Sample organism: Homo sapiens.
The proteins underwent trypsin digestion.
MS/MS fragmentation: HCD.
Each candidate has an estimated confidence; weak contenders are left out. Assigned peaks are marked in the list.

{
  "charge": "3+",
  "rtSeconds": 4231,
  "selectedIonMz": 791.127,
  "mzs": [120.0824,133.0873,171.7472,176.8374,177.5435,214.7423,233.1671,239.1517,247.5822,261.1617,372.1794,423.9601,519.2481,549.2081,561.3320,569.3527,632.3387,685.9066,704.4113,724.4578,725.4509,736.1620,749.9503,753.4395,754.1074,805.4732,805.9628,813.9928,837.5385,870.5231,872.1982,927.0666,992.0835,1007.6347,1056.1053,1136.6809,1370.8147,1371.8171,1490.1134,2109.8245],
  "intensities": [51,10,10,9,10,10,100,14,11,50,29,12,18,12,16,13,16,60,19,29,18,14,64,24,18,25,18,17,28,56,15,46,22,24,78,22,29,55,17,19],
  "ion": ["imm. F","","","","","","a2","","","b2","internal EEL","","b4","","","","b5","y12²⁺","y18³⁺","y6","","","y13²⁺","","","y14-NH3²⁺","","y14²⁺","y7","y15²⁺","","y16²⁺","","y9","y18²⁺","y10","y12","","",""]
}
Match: LFEELLQKPHEGIIHSLVLR
How sure: 90%
Other candidates: none
Chemical formula: C110H179N29O29
Monoisotopic mass: 2370.3424 Da
Share of listed intensity explained: 69%
From protein: FHF complex subunit HOOK-interacting protein 2B (FHIP2B, Q86V87)